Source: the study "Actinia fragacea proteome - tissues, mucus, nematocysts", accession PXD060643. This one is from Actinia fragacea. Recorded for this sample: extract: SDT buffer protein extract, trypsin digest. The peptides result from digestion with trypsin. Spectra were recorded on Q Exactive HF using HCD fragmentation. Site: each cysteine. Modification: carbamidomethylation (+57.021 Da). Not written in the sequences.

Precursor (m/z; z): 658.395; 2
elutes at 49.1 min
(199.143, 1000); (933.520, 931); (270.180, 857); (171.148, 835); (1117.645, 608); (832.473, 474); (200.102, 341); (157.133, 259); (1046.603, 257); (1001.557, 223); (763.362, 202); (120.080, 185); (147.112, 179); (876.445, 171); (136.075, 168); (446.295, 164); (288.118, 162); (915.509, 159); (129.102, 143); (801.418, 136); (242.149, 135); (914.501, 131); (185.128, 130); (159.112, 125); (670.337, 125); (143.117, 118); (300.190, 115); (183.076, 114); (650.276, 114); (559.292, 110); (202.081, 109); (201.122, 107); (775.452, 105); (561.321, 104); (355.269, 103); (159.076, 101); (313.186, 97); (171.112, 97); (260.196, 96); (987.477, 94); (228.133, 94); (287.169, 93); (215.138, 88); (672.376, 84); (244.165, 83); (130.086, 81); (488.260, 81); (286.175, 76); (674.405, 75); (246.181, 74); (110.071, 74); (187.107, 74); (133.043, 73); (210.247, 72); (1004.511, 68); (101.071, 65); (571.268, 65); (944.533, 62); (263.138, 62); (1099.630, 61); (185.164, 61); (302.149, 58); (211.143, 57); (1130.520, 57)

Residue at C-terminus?
The residue is lysine (K).

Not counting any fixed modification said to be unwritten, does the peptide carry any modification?
Negative.

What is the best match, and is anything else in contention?
VVAITGTIDTVVK
Est. probability: 0.99
Lower-ranked matches: none found

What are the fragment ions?
129.102 -> y1-H2O; 130.086 -> y1-NH3; 143.117 -> internal VA-CO; 147.112 -> y1; 157.133 -> internal AI-CO; 159.076 -> internal TG; 171.112 -> internal VA; 171.148 -> a2; 185.128 -> internal AI; 199.143 -> b2; 201.122 -> internal TV; 215.138 -> internal IT; 246.181 -> y2; 270.180 -> b3; 286.175 -> internal AIT; 300.190 -> internal TVV; 446.295 -> y4; 561.321 -> y5; 674.405 -> y6; 775.452 -> y7; 832.473 -> y8; 915.509 -> y9-H2O; 933.520 -> y9; 1046.603 -> y10; 1099.630 -> y11-H2O; 1117.645 -> y11

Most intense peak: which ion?
m/z 199.143 represents b2, namely the first 2 residues (VV), charge 1+.